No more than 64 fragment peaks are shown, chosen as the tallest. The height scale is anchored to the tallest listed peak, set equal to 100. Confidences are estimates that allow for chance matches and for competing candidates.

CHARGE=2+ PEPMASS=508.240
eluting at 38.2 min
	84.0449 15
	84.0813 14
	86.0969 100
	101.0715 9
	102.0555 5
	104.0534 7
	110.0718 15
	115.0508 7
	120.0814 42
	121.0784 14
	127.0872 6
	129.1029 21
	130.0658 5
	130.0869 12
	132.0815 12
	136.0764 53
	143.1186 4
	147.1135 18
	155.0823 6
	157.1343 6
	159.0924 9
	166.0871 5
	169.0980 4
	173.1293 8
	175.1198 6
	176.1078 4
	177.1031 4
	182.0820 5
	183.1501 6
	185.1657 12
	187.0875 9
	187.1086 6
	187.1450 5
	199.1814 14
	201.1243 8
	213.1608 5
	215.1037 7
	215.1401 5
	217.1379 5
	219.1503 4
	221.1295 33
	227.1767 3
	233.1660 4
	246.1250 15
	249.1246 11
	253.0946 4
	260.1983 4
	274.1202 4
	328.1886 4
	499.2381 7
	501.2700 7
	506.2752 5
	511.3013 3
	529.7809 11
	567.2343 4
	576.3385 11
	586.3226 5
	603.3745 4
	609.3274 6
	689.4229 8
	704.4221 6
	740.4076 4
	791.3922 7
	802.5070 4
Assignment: QDYSDFLK (90%)
Theoretical neutral mass: 1014.4658 Da | Bond coverage: 3 of 7 | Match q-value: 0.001 | Residues whose order the peaks leave open: Q1-Y3, S4-F6
Interpreted peaks:
84.0449  imm Q-NH3
84.0813  imm K-NH3
86.0969  imm L/I
101.0715  a(1)
120.0814  imm F
129.1029  y(1)-H2O
130.0869  y(1)-NH3
136.0764  imm Y
147.1135  y(1)
260.1983  y(2)
499.2381  p-H2O^2
609.3274  y(5)

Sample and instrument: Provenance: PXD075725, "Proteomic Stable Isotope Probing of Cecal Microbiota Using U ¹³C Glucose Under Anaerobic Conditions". Proteomic stable isotope probing was used to identify active members of mouse cecal microbiota that assimilate carbon from glucose. Cecal microbiota were incubated anaerobically in deoxygenated M9 medium with 100% U-13C glucose, and proteins were analysed by metaproteomics to measure 13C incorporation. The sample: organism: mouse cecal microbiota; treatment: 100% U-13C glucose labelling; medium: deoxygenated M9 medium with 0.3 g/L sodium thioglycolate; setting: anaerobic incubation. Proteins were subjected to digestion with trypsin. Instrument: Orbitrap Fusion Lumos (fragmentation by HCD).